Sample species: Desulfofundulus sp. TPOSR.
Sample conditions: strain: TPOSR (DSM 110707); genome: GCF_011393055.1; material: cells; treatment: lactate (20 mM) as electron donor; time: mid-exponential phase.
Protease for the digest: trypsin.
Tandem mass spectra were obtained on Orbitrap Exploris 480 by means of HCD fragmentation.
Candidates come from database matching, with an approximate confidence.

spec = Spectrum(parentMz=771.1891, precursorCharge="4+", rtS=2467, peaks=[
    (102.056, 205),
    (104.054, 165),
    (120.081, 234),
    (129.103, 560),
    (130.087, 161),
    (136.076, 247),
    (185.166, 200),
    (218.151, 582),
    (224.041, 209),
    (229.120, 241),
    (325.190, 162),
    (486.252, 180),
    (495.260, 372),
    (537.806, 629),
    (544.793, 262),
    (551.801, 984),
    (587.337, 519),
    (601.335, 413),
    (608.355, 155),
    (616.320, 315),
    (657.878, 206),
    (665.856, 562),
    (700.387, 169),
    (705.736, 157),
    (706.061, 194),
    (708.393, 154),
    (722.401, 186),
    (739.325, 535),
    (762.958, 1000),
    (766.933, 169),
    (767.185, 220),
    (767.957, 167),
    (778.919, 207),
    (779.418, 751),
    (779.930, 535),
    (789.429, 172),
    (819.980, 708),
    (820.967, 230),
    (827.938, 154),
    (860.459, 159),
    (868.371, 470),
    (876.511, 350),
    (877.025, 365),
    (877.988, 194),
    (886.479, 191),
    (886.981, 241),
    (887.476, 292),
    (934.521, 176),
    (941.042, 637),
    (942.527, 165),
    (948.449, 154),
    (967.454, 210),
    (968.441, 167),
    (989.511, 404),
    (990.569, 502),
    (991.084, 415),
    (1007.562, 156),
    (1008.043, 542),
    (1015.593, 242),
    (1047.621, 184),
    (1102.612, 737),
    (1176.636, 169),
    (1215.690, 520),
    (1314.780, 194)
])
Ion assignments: {"218.151": "y2 +AK", "1015.593": "y10", "1102.612": "y11 +S", "1215.690": "y12 +L", "608.355": "y12²⁺", "1314.780": "y13 +V", "762.958": "y15²⁺ +PL", "819.980": "y16²⁺ +N", "876.511": "y17²⁺ +I", "941.042": "y18²⁺ +E", "789.429": "b6", "860.459": "b7 +A", "989.511": "b8 +E", "495.260": "b8²⁺", "551.801": "b9²⁺ +L", "601.335": "b10²⁺ +V", "665.856": "b11²⁺ +E", "722.401": "b12²⁺ +I", "779.418": "b13²⁺ +N", "827.938": "b14²⁺ +P", "990.569": "b17²⁺ +LVL", "129.103": "y1-H2O", "130.087": "y1-NH3", "486.252": "b8-H2O²⁺", "766.933": "p-NH3⁴⁺", "229.120": "int VE", "325.190": "int INP", "102.056": "imm E", "120.081": "imm F", "767.185": "p-NH3⁴⁺ M+1"}
Hits: {"IFREKDAELVEINPLVLSGEKLIAADAK": "99%"}
PTMs: none
Elemental formula: C139H233N35O43
Calculated mass: 3080.7122 Da
Precursor mass error: +4.9 ppm
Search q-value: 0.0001
From protein: Succinate--CoA ligase [ADP-forming] subunit beta (sucC, A0A1M6BK30)
Position in protein: 176-203
Order taken from the database: I1-D6, G19-D26, A27-K28